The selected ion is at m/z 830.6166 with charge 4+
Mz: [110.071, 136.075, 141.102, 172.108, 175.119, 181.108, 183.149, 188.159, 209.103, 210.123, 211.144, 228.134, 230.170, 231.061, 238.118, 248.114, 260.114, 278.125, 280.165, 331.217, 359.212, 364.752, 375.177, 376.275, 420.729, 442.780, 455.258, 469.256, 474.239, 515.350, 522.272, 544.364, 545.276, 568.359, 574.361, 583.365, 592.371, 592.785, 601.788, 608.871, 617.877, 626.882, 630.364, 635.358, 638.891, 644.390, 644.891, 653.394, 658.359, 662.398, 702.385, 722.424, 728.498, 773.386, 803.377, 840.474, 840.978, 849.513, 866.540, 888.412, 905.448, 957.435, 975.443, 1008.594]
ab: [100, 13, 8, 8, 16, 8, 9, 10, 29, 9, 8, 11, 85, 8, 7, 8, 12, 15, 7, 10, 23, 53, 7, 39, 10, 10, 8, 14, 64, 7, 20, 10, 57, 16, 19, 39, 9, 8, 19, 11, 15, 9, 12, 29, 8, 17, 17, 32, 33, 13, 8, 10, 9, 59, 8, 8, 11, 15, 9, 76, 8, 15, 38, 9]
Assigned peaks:
m/z 376.275: y1
m/z 728.498: y4
m/z 364.752: y4(2+)
m/z 359.212: b1
m/z 474.239: b2
m/z 545.276: b3
m/z 658.359: b4
m/z 773.386: b5
m/z 888.412: b6
m/z 975.443: b7
m/z 515.350: y2-NH3
m/z 442.780: y6-H3PO4(2+)
m/z 583.365: y9-H3PO4(2+)
m/z 626.882: y10-H3PO4(2+)
m/z 662.398: y11-H3PO4(2+)
m/z 702.385: y11-H2O(2+)
m/z 957.435: b7-H2O
m/z 331.217: a1
m/z 630.364: a4
m/z 181.108: int. HA-CO
m/z 183.149: int. PL-CO
m/z 209.103: int. HA
m/z 211.144: int. PL
m/z 231.061: int. DD
m/z 110.071: imm(H)
m/z 230.170: tag ion
Putative peptide: [+229.1629]-EDALDDSVS[+79.9663]SS[+79.9663]S[+79.9663]VHASPLASS[+79.9663]PVRK[+229.1629] (confidence 10%) / [+229.1629]-EDALDDSVS[+79.9663]S[+79.9663]SS[+79.9663]VHASPLASS[+79.9663]PVRK[+229.1629] (confidence 10%) / [+229.1629]-EDALDDSVSS[+79.9663]S[+79.9663]S[+79.9663]VHASPLASS[+79.9663]PVRK[+229.1629] (confidence 10%) / [+229.1629]-EDALDDSVS[+79.9663]S[+79.9663]S[+79.9663]SVHASPLASS[+79.9663]PVRK[+229.1629] (confidence 10%)
Observed mass: 3318.437 Da

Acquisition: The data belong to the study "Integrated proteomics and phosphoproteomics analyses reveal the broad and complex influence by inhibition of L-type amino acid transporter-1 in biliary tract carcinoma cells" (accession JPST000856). Sample source (organism): Homo sapiens. Conditions of this sample: strain: KKU-100; material: biliary tract cancer cells; extract: IMAC phosphopeptide enrichment. Digested with trypsin. The mass spectrometer used for acquisition was Q Exactive.